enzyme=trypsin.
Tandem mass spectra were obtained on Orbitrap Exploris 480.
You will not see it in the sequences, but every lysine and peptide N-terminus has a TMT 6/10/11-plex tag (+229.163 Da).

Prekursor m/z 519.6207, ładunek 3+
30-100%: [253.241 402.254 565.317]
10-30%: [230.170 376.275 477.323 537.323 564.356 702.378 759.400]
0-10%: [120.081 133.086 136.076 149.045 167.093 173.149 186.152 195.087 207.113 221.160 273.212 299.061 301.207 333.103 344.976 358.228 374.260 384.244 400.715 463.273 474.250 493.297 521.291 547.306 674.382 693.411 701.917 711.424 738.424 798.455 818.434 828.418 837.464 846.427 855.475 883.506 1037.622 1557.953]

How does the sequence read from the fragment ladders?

The 3+ precursor at m/z 519.6207 corresponds to a neutral mass of 1555.840 Da.

y fragments, read from the C-terminus, starting with one water and one proton (19.018):
y1 376.275: +357.257 = K(+229.16)
y2 477.323: +101.048 = T
y3 564.356: +87.033 = S
y4 711.424: +147.068 = F
y5 798.455: +87.031 = S
y6 855.475: +57.020 = G
From: last y ion; to: whole peptide (MH+); difference: 701.37 = a gap of unknown composition

b fragments, read from the N-terminus, starting with one proton (1.007):
b1 301.207: +300.200 = A with the terminal +229.16
b2 402.254: +101.047 = T
b3 565.317: +163.063 = Y
b4 702.378: +137.061 = H
b5 759.400: +57.022 = G
b6 846.427: +87.027 = S

Calculated mass 1555.840 Da; matched peptide ATYHGSFSTK.

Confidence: almost certain
Fragment annotation:
imm F 120.081
imm Y 136.076
int(HG-CO) 167.093
int(HG) 195.087
cleaved tag 230.170
a(1) 273.212
b(1) 301.207
a(2) 374.260
y(1) 376.275
b(2)-H2O 384.244
b(2) 402.254
y(2) 477.323
a(3) 537.323
b(3)-H2O 547.306
y(3) 564.356
b(3) 565.317
a(4) 674.382
y(4)-H2O 693.411
b(4) 702.378
y(4) 711.424
b(5) 759.400
y(5) 798.455
a(6) 818.434
b(6)-H2O 828.418
y(6)-H2O 837.464
b(6) 846.427
y(6) 855.475